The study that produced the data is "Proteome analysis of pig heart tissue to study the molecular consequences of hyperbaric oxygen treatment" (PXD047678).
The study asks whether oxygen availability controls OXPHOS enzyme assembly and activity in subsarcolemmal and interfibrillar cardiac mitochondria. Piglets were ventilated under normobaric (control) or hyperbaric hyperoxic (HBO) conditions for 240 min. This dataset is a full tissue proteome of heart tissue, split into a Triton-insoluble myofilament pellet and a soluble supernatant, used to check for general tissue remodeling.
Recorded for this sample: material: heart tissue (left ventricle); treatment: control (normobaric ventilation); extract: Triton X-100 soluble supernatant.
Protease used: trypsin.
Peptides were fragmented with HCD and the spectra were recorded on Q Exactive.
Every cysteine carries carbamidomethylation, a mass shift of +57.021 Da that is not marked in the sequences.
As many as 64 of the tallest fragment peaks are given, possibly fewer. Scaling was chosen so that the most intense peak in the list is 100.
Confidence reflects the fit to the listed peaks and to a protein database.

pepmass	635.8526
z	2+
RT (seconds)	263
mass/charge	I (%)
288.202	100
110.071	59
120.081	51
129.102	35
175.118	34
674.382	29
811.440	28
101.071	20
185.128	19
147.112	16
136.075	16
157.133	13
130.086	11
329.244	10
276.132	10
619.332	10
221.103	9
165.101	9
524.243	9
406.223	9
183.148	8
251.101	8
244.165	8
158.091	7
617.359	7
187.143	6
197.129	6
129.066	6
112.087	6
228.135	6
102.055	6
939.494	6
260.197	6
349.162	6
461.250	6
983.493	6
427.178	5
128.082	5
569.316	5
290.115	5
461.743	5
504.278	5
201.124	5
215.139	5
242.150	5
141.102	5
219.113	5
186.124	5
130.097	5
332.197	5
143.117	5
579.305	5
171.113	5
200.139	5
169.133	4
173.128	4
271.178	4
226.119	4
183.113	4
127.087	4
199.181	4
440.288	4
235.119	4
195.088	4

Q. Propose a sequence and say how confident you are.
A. {"IAFQHGITDLR": "90%"}

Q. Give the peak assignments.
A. 175.118: y1, 288.202: y2, 504.278: y4, 617.359: y5, 674.382: y6, 811.440: y7, 406.223: y7(2+), 939.494: y8, 579.305: y10(2+), 185.128: b2, 332.197: b3, 983.493: b9, 158.091: y1-NH3, 271.178: y2-NH3, 461.250: y8-H2O(2+), 461.743: y8-NH3(2+), 157.133: a2, 143.117: internal GI-CO, 171.113: internal GI, 187.143: internal IT-CO, 195.088: internal HG, 197.129: internal IT-H2O, 215.139: internal IT, 219.113: internal AF, 276.132: internal FQ, 101.071: immonium Q, 110.071: immonium H, 112.087: immonium R-NH3, 120.081: immonium F

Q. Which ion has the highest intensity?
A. At m/z 288.202 the ion is y2, which denotes the last 2 residues (LR), charge 1+.